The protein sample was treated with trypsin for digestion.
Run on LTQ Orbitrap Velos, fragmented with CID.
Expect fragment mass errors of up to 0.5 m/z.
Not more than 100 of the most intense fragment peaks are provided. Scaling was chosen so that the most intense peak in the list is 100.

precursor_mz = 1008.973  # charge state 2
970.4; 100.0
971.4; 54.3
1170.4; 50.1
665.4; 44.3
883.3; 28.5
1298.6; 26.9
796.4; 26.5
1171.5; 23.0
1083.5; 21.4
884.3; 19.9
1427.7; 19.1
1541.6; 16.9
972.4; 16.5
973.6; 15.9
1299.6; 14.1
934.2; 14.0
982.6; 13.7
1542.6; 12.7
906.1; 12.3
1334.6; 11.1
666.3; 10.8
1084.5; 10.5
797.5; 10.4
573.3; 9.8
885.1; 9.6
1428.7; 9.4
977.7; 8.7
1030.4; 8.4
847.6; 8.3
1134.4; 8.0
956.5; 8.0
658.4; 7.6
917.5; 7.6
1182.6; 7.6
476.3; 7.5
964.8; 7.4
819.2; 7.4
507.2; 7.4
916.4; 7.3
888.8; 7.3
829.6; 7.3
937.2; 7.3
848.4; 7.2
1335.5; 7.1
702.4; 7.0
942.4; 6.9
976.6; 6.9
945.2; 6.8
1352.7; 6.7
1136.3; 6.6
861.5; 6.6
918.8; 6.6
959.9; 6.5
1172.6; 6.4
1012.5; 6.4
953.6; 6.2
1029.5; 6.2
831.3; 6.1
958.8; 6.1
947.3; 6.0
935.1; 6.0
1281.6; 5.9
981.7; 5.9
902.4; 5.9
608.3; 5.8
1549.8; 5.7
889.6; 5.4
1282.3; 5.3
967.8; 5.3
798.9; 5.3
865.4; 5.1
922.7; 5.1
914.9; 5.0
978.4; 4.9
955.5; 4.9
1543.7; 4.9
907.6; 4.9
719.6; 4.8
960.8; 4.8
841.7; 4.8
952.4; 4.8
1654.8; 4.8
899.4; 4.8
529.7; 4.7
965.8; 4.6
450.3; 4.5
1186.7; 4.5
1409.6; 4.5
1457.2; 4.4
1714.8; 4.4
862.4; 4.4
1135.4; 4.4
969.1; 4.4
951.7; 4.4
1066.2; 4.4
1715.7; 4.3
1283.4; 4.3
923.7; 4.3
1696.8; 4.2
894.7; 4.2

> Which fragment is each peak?
y4	450.3
y5 +G	507.2
y6 +T	608.3
y7 +G	665.4
y8 +M	796.4
y9 +S	883.3
y10 +S	970.4
y11 +I	1083.5
y12 +S	1170.4
y13 +Q	1298.6
y14 +E	1427.7
y15 +N	1541.6
y16 +L	1654.8
b5	476.3
b8 +NEQ	847.6
b9 +S	934.2
b11 +IS	1134.4
b13 +SM	1352.7
b17	1714.8
y9-18	865.4
y10-18	952.4
y13-17	1281.6
b6-17	573.3
b7-17	702.4
b9-18	916.4
b9-17	917.5
b10-18	1029.5
b10-17	1030.4
b13-18	1334.6
b17-18	1696.8
y7 isotope	666.3
y8 isotope	797.5
y9 isotope	884.3
b9 isotope	935.1
y10 isotope	971.4
y11 isotope	1084.5
b11 isotope	1135.4
y12 isotope	1171.5
y13 isotope	1299.6
y14 isotope	1428.7
y15 isotope	1542.6
b17 isotope	1715.7

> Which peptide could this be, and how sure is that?
SGFALNEQSISSMGTGFAGR
Reliability: very strong, 99%

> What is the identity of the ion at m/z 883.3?
That peak, m/z 883.3, is y9: the last 9 residues (SMGTGFAGR), charge 1+.

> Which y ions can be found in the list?
y4, y5, y6, y7, y8, y9, y10, y11, y12, y13, y14, y15 and y16.

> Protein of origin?
Long-chain fatty acid transporter (PP_1689, Q88M85), residues 24 to 43.